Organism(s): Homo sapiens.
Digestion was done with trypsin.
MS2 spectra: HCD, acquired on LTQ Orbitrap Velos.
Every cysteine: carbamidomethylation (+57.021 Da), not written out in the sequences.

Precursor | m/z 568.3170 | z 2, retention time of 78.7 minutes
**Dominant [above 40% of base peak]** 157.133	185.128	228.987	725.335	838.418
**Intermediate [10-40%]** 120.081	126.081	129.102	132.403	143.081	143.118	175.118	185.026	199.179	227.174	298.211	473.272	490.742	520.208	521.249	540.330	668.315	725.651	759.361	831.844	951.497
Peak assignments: imm. F (120.08) | a2 (157.13) | y1 (175.12) | b2 (185.13) | internal LI-CO (199.18) | internal LI (227.17) | b3 (298.21) | y5 (521.25) | y6 (668.32) | y7 (725.34) | y8 (838.42) | y9 (951.50)
Shortlist:
1. ALILGFMAGSR (almost certain)
Mods: none; From protein: Negative elongation factor A (NELFA, Q9H3P2); Residues: 457-467; Species: Homo sapiens; Observed mass: 1134.619 Da; Residues whose order the peaks leave open: A1-L2, M7-S10